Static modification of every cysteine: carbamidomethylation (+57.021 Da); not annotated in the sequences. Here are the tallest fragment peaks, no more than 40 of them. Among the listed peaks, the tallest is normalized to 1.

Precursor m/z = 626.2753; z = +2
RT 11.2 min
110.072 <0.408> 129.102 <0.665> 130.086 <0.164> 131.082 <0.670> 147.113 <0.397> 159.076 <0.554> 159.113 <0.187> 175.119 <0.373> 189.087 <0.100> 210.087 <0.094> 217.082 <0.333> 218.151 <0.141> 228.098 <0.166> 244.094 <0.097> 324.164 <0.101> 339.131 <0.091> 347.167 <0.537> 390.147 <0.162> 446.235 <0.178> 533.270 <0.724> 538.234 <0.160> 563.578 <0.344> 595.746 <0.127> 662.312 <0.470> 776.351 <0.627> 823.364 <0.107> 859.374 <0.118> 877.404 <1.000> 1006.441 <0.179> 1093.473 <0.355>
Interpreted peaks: 131.082 (a2), 159.076 (b2), 175.119 (y1), 189.087 (int(SE-CO)), 217.082 (int(SE)), 228.098 (b3-H2O), 244.094 (int(NE)), 347.167 (y3), 446.235 (y4), 533.270 (y5), 538.234 (y10-H2O++), 662.312 (y6), 776.351 (y7), 877.404 (y8), 1006.441 (y9), 1093.473 (y10)
Best candidate: ASSETNESVGDR
Conf.: 0.99
Elemental formula: C47H78N16O24
Precursor error: -1.1 ppm
Matched intensity: 68%
Cleavages seen: 9 of 11

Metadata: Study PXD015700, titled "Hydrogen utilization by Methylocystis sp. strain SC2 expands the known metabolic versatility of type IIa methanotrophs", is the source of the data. The sample under study is from Methylocystis hydrogenophila. Experimental condition: strain: SC2; material: cells. Cleavage enzyme: trypsin. Which instrument? Q Exactive.